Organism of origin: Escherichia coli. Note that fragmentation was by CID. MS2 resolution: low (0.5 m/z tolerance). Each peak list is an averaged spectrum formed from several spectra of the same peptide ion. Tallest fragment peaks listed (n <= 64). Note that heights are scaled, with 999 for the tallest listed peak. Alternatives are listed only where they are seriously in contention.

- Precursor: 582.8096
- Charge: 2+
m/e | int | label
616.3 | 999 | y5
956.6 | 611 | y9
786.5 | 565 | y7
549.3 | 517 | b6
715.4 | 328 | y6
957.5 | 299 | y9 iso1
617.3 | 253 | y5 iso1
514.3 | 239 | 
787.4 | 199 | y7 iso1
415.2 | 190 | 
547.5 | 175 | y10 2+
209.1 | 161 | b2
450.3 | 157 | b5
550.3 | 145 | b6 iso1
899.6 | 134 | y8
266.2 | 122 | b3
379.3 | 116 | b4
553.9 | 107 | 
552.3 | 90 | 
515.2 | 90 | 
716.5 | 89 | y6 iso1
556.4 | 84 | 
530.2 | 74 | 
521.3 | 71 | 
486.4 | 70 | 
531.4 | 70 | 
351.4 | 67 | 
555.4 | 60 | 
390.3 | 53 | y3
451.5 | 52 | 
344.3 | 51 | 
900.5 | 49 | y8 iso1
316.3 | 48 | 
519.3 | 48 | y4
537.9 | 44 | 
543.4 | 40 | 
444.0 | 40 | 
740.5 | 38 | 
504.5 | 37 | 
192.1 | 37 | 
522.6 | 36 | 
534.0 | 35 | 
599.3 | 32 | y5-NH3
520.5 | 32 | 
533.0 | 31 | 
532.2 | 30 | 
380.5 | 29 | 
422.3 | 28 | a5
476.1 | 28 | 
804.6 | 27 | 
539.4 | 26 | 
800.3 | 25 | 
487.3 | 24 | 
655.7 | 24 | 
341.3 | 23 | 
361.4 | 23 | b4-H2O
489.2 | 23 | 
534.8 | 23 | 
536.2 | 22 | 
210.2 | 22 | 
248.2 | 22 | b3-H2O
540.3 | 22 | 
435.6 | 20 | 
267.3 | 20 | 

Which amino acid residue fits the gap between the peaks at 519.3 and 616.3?
The step is 97.0; proline (P) has residue mass 97.1 and matches it.

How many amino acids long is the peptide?
Its length is 11 residues.

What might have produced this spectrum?
AHGIAVPENTR
Reliability: 99%